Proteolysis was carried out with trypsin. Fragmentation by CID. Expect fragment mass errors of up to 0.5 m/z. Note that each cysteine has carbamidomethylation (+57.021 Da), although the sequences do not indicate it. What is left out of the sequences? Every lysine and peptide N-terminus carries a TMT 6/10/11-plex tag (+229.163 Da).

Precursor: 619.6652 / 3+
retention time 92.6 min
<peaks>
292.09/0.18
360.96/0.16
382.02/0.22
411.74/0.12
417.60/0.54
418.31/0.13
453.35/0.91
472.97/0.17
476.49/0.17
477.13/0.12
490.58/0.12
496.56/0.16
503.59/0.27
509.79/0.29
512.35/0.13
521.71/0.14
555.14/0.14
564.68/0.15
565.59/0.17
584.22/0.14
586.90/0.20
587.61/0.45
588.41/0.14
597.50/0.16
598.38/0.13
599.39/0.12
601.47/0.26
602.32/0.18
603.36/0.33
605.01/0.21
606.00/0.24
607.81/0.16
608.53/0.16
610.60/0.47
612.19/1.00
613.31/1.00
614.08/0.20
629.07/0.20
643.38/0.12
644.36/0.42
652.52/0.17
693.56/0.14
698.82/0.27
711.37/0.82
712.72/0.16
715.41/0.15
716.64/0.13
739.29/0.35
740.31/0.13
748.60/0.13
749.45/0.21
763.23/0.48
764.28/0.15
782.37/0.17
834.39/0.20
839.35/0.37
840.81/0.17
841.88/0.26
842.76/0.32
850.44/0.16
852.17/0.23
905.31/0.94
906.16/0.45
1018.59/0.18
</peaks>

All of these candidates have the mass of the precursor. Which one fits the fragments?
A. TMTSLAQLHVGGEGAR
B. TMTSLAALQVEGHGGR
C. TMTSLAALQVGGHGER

Answer: C

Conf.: confident, 99%
Fragment matches:
  360.96 y3
  509.79 b8^2 or y15^3
  512.35 y10^2
  555.14 y5
  612.19 y6
  711.37 y7
  763.23 b5
  764.28 b5 iso1
  834.39 b6
  839.35 y8
  841.88 b15^2
  905.31 b7
  906.16 b7 iso1
  1018.59 b8